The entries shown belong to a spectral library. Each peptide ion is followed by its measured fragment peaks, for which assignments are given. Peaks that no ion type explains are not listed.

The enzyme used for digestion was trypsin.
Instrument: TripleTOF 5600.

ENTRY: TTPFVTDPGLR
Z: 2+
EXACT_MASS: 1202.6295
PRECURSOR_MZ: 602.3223
m/z & intensidade [%] & atribuição \\
120.082 & 6 & Imm-F \\
171.111 & 3 & internal GL \\
175.113 & 14 & y_1 \\
203.104 & 9 & b_2 \\
245.130 & 32 & internal PF \\
282.149 & 7 & b_3-H2O \\
345.214 & 6 & y_3 \\
425.258 & 18 & y_4-NH3 \\
442.278 & 100 & y_4 \\
445.238 & 3 & internal TPFV \\
557.295 & 6 & y_5 \\
560.274 & 24 & internal PFVTD \\
593.307 & 10 & precursor-H2O++ \\
658.352 & 17 & y_6 \\
757.427 & 30 & y_7 \\
904.486 & 25 & y_8 \\
1001.542 & 95 & y_9 \\
Confidence in the match: 0.99

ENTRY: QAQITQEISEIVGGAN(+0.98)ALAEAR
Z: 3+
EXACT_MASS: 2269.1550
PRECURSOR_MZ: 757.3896
m/z & intensidade [%] & atribuição \\
175.118 & 20 & y_1 \\
375.196 & 19 & y_3 \\
446.229 & 26 & y_4 \\
559.330 & 17 & y_5 \\
630.357 & 39 & y_6 \\
745.396 & 17 & y_7 \\
799.384 & 42 & b_7 \\
816.405 & 19 & y_8 \\
856.421 & 17 & y_9-NH3 \\
873.447 & 43 & y_9 \\
912.459 & 41 & b_8 \\
930.462 & 100 & y_10 \\
981.487 & 14 & b_9-H2O \\
1029.531 & 72 & y_11 \\
1110.551 & 23 & b_10-H2O \\
1111.535 & 17 & b_10-NH3 \\
1128.548 & 15 & b_10 \\
1241.625 & 46 & b_11 \\
1340.683 & 28 & b_12 \\
1397.708 & 31 & b_13 \\
2270.175 & 60 & precursor \\
Confidence in the match: 0.99

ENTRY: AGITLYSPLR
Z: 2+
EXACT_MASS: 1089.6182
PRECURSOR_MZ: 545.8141
m/z & intensidade [%] & atribuição \\
175.120 & 7 & y_1 \\
187.145 & 9 & internal IT-CO \\
197.128 & 9 & internal IT-H2O \\
215.141 & 12 & internal IT \\
242.148 & 11 & b_3 \\
254.153 & 10 & internal GIT-H2O \\
272.156 & 9 & internal GIT \\
298.176 & 10 & internal SPL \\
325.185 & 17 & b_4-H2O \\
343.200 & 18 & b_4 \\
368.227 & 14 & y_3-NH3 \\
385.256 & 14 & y_3 \\
428.288 & 8 & a_5 \\
438.274 & 14 & b_5-H2O \\
456.276 & 10 & b_5 \\
472.285 & 41 & y_4 \\
617.333 & 9 & y_5-H2O \\
619.333 & 7 & b_6 \\
635.352 & 100 & y_5 \\
748.429 & 37 & y_6 \\
849.493 & 50 & y_7 \\
944.564 & 6 & y_8-H2O \\
Confidence in the match: 0.99

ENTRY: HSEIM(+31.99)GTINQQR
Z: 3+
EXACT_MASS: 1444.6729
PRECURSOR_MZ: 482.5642
m/z & intensidade [%] & atribuição \\
110.070 & 22 & Imm-H \\
175.117 & 13 & y_1 \\
225.100 & 18 & b_2 \\
243.108 & 8 & internal NQ \\
286.151 & 7 & y_2-NH3 \\
303.175 & 12 & y_2 \\
354.144 & 19 & b_3 \\
371.165 & 5 & internal NQQ \\
385.656 & 6 & b_7-H2O++ \\
431.234 & 20 & y_3 \\
439.227 & 10 & a_4 \\
442.206 & 5 & b_8-H2O++ \\
449.214 & 6 & b_4-H2O \\
467.221 & 36 & b_4 \\
476.560 & 10 & precursor-H2O+++ \\
528.247 & 16 & y_4-NH3 \\
545.274 & 100 & y_4 \\
630.253 & 12 & b_5 \\
658.360 & 22 & y_5 \\
687.272 & 11 & b_6 \\
770.304 & 19 & b_7-H2O \\
788.314 & 17 & b_7 \\
799.409 & 8 & y_7-NH3 \\
Confidence in the match: 0.90

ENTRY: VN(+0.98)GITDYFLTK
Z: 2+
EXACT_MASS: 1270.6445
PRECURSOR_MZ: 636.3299
m/z & intensidade [%] & atribuição \\
120.078 & 3 & Imm-F \\
136.075 & 3 & Imm-Y \\
215.102 & 3 & b_2 \\
248.162 & 7 & y_2 \\
272.123 & 5 & b_3 \\
286.142 & 5 & internal N(+0.98)GI \\
357.211 & 7 & a_4 \\
361.250 & 4 & y_3 \\
385.203 & 3 & b_4 \\
387.189 & 2 & internal N(+0.98)GIT \\
426.166 & 3 & internal DYF \\
468.240 & 2 & b_5-H2O \\
486.252 & 2 & b_5 \\
508.315 & 6 & y_4 \\
586.795 & 3 & y_10++ \\
601.296 & 3 & b_6 \\
671.371 & 5 & y_5 \\
786.415 & 5 & y_6 \\
887.452 & 33 & y_7 \\
1000.522 & 5 & y_8 \\
1057.554 & 5 & y_9 \\
1154.562 & 3 & y_10-H2O \\
1172.571 & 13 & y_10 \\
1271.654 & 100 & precursor \\
Confidence in the match: 0.99